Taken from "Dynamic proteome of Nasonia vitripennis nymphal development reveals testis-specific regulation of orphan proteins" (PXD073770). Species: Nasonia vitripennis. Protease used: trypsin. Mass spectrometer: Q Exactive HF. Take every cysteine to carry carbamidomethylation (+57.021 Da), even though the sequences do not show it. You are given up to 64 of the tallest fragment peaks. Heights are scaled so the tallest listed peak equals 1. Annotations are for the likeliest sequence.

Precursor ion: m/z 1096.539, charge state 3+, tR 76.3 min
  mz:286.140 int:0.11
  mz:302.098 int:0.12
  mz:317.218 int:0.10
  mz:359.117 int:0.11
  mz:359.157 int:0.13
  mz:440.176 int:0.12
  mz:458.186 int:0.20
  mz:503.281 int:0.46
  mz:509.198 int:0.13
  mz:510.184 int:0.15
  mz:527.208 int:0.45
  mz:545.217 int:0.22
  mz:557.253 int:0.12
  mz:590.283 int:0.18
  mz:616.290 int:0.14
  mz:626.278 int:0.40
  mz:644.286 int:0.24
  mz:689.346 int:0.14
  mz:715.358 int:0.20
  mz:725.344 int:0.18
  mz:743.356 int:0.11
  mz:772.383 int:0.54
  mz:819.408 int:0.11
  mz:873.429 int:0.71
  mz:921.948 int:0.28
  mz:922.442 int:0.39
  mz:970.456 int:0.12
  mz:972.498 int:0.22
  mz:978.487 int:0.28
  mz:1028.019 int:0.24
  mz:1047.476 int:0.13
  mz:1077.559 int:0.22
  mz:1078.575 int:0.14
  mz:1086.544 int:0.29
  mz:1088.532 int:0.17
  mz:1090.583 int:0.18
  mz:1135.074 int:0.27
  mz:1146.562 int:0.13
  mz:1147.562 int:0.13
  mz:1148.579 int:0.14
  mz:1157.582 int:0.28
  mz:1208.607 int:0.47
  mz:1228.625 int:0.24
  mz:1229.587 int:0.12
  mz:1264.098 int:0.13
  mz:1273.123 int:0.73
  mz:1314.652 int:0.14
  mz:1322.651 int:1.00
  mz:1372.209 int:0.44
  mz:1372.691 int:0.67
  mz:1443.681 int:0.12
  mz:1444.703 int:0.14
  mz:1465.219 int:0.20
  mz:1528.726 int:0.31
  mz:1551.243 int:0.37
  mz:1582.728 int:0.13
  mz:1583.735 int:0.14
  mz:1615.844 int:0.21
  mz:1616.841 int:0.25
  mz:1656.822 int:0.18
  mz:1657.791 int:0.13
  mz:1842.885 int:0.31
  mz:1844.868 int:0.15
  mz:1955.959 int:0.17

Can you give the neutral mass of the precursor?
(m/z − 1.00728) × 3 = 3286.595 Da.

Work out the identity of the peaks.
317.218 y3+
503.281 y5+
715.358 y7+
772.383 y8+
873.429 y9+
972.498 y10+
1086.544 y11+
1157.582 y12+
1228.625 y13+
1528.726 y16+
1656.822 y17+
1842.885 y19+
921.948 y19++
1955.959 y20+
978.487 y20++
1028.019 y21++
1077.559 y22++
1135.074 y23++
1208.607 y24++
1273.123 y25++
1322.651 y26++
1372.209 y27++
1465.219 y29++
1551.243 y31++
359.157 b4+
545.217 b6+
644.286 b7+
743.356 b8+
527.208 b6-H2O+
626.278 b7-H2O+
725.344 b8-H2O+
616.290 a7+
286.140 int(GEV)
302.098 int(DGE)
359.117 int(GDGE)
922.442 y19++ isotope

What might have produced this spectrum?
- SVGDGEVVEFDVVIGEKGNEAANVTGPDGEAVK | 0.99

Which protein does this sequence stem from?
CSD domain-containing protein (A0A7M7QLH7), residues 112 to 144; it is shared, with other genes numbering 1.

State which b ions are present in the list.
b4, b6, b7 and b8.

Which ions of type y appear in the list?
y3, y5, y7, y8, y9, y10, y11, y12, y13, y16, y17, y19, y20, y21, y22, y23, y24, y25, y26, y27, y29 and y31.